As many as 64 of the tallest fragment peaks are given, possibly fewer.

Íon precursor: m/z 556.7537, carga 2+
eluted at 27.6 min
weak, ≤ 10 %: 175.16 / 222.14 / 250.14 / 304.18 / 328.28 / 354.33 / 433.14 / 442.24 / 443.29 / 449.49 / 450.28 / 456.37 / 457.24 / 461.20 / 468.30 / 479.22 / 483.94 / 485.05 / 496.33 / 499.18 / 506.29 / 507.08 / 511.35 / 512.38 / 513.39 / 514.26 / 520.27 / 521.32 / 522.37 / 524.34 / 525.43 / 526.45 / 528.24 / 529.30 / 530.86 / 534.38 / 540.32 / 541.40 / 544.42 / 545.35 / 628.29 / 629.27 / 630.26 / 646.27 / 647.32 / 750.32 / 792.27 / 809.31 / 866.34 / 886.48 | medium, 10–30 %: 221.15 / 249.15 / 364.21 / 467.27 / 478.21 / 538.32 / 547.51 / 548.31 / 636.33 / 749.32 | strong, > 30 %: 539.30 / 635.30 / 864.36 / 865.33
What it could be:
1. TFDNPAYER (confidence 0.99)
Modifications: none
Formula: C49H69N13O17
Monoisotopic mass: 1111.4934 Da
Neutral mass: 1111.493 Da
Specificity: one end was not made by the enzyme
Stretches of unproven order: T1-F2
Labelled peaks: {"175.16": "y1+", "221.15": "a2+", "249.15": "b2+", "304.18": "y2+", "364.21": "b3+", "461.20": "b4-NH3+", "467.27": "y3+", "468.30": "y3+ M+1", "478.21": "b4+", "479.22": "b4+ M+1", "520.27": "y4-H2O+", "521.32": "y4-NH3+", "522.37": "y4-NH3+ M+1", "538.32": "y4+", "628.29": "b6-H2O+", "629.27": "b6-NH3+", "630.26": "b6-NH3+ M+1", "635.30": "y5+", "636.33": "y5+ M+1", "646.27": "b6+", "749.32": "y6+", "750.32": "y6+ M+1", "792.27": "b7-NH3+", "809.31": "b7+", "864.36": "y7+", "865.33": "y7+ M+1"}

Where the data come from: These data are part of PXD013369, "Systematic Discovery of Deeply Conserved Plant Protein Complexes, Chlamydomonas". In terms of species, the sample is from Chlamydomonas reinhardtii. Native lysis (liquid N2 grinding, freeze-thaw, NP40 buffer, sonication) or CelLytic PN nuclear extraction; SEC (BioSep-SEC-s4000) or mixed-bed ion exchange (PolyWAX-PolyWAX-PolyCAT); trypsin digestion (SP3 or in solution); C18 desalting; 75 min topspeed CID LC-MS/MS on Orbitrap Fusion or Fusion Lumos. Recorded for this sample: run type: fraction series; material: whole cells; fraction: 50. Digestion protease: trypsin. The method of fragmentation was CID. Fragment tolerance: 0.5 m/z.